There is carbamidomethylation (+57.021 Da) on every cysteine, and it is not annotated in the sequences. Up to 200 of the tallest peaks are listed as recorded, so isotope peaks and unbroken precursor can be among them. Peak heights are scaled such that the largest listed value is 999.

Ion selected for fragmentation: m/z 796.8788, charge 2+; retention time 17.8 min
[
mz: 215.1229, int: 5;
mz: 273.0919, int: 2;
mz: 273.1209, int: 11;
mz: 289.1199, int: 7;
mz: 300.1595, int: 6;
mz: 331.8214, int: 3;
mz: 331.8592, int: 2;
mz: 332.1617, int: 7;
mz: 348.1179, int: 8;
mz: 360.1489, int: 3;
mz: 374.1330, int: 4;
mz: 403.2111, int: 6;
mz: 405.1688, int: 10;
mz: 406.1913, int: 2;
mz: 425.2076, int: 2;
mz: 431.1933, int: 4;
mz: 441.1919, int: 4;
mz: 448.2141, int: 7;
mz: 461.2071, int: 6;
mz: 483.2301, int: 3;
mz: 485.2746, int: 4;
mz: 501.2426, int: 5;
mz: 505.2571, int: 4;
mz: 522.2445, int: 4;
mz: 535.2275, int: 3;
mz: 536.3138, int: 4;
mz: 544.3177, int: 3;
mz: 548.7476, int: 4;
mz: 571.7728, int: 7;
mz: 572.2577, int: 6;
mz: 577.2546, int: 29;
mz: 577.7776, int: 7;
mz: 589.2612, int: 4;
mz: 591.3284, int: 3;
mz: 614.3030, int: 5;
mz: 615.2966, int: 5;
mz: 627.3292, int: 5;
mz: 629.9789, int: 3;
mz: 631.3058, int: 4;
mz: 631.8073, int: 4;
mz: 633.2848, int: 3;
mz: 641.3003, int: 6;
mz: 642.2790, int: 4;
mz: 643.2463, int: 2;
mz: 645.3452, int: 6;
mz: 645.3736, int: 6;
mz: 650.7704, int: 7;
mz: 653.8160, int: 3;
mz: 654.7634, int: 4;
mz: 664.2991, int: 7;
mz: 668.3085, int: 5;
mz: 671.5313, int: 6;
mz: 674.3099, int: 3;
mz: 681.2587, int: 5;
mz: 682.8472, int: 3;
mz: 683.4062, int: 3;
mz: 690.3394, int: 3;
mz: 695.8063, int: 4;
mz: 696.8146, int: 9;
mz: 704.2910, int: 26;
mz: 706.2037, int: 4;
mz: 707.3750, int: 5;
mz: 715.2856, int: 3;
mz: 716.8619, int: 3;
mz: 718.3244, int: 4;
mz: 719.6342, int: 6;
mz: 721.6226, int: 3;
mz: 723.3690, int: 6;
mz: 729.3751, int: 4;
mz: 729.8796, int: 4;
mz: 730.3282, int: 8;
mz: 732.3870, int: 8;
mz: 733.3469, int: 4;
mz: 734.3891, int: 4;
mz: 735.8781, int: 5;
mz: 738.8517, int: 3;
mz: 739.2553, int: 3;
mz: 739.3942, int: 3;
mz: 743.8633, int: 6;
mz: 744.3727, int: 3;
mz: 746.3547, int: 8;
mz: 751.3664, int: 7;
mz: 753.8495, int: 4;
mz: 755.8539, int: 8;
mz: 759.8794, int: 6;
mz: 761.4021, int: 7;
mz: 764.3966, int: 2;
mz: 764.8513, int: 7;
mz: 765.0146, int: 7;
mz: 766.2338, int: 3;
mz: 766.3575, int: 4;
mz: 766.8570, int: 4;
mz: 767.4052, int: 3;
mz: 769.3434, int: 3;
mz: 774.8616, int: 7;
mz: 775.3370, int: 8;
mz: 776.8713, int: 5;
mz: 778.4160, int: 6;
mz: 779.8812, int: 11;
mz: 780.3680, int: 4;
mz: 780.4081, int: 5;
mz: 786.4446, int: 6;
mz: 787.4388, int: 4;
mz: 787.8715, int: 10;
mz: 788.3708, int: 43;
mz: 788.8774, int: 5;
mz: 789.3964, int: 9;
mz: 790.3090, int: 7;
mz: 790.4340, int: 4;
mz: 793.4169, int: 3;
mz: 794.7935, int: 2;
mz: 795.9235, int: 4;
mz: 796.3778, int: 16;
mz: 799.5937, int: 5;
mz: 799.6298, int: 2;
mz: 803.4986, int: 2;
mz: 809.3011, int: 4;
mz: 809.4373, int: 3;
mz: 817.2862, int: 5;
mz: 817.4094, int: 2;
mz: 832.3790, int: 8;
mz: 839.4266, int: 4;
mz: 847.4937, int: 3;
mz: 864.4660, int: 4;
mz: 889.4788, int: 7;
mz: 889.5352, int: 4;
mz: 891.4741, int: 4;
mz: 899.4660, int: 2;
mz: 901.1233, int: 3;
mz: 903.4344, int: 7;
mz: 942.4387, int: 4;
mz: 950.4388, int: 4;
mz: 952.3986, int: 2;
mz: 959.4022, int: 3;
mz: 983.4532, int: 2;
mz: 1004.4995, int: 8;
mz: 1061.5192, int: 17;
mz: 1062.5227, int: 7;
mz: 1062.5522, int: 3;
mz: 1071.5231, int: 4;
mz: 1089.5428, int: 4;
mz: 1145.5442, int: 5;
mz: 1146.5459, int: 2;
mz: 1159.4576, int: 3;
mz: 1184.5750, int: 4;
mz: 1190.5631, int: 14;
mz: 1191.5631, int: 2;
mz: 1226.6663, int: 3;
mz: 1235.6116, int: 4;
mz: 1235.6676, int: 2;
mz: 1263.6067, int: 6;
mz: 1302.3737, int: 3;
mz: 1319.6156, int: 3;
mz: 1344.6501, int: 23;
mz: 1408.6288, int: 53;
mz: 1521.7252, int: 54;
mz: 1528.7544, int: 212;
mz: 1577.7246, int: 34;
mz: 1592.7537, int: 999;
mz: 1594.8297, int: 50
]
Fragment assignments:
273.1209 y2-NH3
332.1617 b3
431.1933 y4-NH3
448.2141 y4
577.2546 y5
589.2612 b6
631.3058 y12++
631.8073 y12++ iso1
690.3394 y6
695.8063 y13-H2O++
704.2910 b7
787.8715 parent-H2O++
788.3708 parent-NH3++
788.8774 parent-NH3++ iso1
832.3790 b8
839.4266 b9-CH4SO
889.4788 y8
1004.4995 y9
1061.5192 y10
1062.5227 y10 iso1
1145.5442 b11
1146.5459 b11 iso1
1190.5631 y11
1191.5631 y11 iso1
1408.6288 y13
1521.7252 y14
1592.7537 parent
ID: ALM(ox)AEGDKAIEGTDR [90%]
Formula: C64H109N19O26S
Theoretical neutral mass: 1591.7512 Da
Mass error: -5.1 ppm
Matched intensity: 59%
Source protein: Acetyl-coenzyme A synthetase (acs, Q8X5T5)
Location: 363-377
Protein's organism: Escherichia coli
Order taken from the database: G12-R15

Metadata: The study's record names Saccharomyces cerevisiae and Escherichia coli str. K-12 substr. W3110. Proteins were cut into peptides with trypsin. The peptides were measured on Bruker Daltonics timsTOF series.